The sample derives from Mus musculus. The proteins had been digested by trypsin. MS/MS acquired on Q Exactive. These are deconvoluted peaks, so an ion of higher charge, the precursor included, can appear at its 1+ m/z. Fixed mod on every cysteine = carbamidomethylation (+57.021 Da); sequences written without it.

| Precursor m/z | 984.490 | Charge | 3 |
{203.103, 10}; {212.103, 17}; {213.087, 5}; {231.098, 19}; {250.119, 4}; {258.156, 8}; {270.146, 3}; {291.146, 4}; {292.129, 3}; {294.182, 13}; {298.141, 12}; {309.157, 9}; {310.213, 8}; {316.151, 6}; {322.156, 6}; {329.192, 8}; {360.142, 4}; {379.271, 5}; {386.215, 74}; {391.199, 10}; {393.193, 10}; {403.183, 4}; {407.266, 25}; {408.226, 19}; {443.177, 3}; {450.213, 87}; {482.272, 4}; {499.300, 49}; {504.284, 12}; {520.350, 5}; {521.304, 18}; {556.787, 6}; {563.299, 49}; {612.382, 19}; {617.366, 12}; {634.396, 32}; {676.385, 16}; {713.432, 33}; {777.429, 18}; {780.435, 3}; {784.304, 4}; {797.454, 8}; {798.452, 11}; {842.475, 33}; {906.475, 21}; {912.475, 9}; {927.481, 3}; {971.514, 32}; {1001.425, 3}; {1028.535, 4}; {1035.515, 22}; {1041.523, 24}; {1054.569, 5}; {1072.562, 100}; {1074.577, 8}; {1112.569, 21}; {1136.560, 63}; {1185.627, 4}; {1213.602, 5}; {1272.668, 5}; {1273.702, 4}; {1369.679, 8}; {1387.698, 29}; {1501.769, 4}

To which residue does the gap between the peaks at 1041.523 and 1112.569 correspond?
They sit 71.046 apart, and that matches alanine (A) (residue mass 71.037).

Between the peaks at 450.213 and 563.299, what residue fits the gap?
The gap amounts to 113.086; the matching residue is leucine or isoleucine (L/I) at residue mass 113.084.

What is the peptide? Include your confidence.
NPPVILYDEATSSLDSITEETILGAM(ox)R
Conf.: 0.99

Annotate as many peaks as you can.
322.156 = y2, 393.193 = y3, 450.213 = y4, 563.299 = y5, 676.385 = y6, 777.429 = y7, 906.475 = y8, 1035.515 = y9, 1136.560 = y10, 212.103 = b2, 309.157 = b3, 408.226 = b4, 521.304 = b5, 634.396 = b6, 797.454 = b7, 912.475 = b8, 1041.523 = b9, 1112.569 = b10, 1213.602 = b11, 1387.698 = b13, 258.156 = y2-CH4SO, 329.192 = y3-CH4SO, 386.215 = y4-CH4SO, 499.300 = y5-CH4SO, 612.382 = y6-CH4SO, 713.432 = y7-CH4SO, 842.475 = y8-CH4SO, 971.514 = y9-CH4SO, 1072.562 = y10-CH4SO, 291.146 = b3-H2O, 292.129 = b3-NH3, 391.199 = b4-NH3, 504.284 = b5-NH3, 617.366 = b6-NH3, 780.435 = b7-NH3, 1369.679 = b13-H2O, 203.103 = internal-TE-CO, 213.087 = internal-TE-H2O, 231.098 = internal-TE, 294.182 = internal-PPV, 298.141 = internal-SLD-H2O, 310.213 = internal-PVI, 316.151 = internal-SLD, 360.142 = internal-TEE, 403.183 = internal-SSLD, 407.266 = internal-PPVI, 520.350 = internal-PPVIL

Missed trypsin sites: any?
Count: 0.

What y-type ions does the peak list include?
y2, y3, y4, y5, y6, y7, y8, y9 and y10.

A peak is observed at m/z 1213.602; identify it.
The signal at m/z 1213.602 is annotated b11: the first 11 residues (NPPVILYDEAT), charge 1+.